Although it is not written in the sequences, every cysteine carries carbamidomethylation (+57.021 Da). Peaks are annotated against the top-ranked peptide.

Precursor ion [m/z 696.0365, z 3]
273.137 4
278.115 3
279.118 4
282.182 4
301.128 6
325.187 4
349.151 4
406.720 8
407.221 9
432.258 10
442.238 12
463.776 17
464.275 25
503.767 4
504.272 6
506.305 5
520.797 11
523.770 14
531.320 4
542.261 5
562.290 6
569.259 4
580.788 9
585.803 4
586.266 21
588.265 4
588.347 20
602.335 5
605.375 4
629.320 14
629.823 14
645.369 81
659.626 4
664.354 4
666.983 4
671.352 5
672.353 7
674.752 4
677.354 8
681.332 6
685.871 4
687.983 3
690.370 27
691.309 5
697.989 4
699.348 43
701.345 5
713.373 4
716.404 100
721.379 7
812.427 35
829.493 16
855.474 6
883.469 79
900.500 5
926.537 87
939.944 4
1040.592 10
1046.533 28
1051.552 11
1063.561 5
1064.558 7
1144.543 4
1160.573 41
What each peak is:
432.26  y4
531.32  y5
588.35  y6
645.37  y7
716.40  y8
829.49  y9
926.54  y10
463.78  y10++
1040.59  y11
520.80  y11++
602.34  y12++
301.13  b2
586.27  b5
699.35  b6
812.43  b7
406.72  b7++
883.47  b8
442.24  b8++
1046.53  b9
523.77  b9++
1160.57  b10
580.79  b10++
629.32  b11++
685.87  b12++
721.38  b13++
681.33  b6-H2O
677.35  b12-NH3++
273.14  a2
671.35  a6
855.47  a8
690.37  parent-NH3+++
278.12  internal-YN
282.18  internal-PLA
325.19  internal-NPL
349.15  internal-AYN
629.82  b11++ isotope
Peptide matches:
  HYGIDILAYNPLAGGVLSGR: highly likely
Mods: none; Calculated mass: 2085.1007 Da; Error: -6.3 ppm; Bonds covered: 13 of 19; Protein: NADP-dependent oxidoreductase domain-containing protein (OKA104_LOCUS15072, A0A815JA75); Neutral mass: 2085.088 Da; Order not shown by the fragments: H1-Y2, G3-D5, L17-R20

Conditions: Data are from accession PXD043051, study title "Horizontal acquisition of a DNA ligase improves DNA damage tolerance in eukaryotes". The sample was prepared from Adineta vaga. Conditions of this sample: material: whole animal soluble protein extract. Enzyme used for proteolysis: trypsin. Recorded on timsTOF Pro.